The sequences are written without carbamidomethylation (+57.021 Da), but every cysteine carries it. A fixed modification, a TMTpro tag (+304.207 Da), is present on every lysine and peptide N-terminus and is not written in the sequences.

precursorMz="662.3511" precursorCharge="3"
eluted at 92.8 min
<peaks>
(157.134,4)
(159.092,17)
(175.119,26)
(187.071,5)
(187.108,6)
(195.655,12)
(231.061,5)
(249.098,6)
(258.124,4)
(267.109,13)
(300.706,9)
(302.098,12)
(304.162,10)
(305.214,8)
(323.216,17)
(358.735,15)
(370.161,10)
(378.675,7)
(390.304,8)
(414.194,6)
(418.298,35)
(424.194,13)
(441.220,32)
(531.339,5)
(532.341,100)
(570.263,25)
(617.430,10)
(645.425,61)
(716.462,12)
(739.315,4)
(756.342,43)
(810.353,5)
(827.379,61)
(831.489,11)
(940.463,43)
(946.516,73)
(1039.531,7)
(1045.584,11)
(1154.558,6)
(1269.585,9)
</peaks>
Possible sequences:
1. INLADDVLAWEHER, 0.99
Monoisotopic mass: 1984.0339 Da | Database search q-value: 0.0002 | Organism: Rattus norvegicus | Residues the ladder does not order: none
Fragment assignments:
175.12: y1
304.16: y2
441.22: y3
570.26: y4
756.34: y5
378.68: y5++
827.38: y6
414.19: y6++
940.46: y7
1039.53: y8
1154.56: y9
1269.59: y10
418.30: b1
532.34: b2
645.43: b3
716.46: b4
831.49: b5
946.52: b6
1045.58: b7
424.19: y3-NH3
739.32: y5-NH3
370.16: y5-NH3++
810.35: y6-NH3
390.30: a1
617.43: a3
187.07: internal-AD
231.06: internal-DD
249.10: internal-EH-H2O
258.12: internal-AW
267.11: internal-EH
302.10: internal-ADD
159.09: Imm-W
305.21: intact tag

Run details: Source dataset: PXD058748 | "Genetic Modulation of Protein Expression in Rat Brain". Sampled organism(s): Rattus norvegicus. Sample details: material: whole brain. Protease for the digest: trypsin. Measured on Orbitrap Fusion (HCD).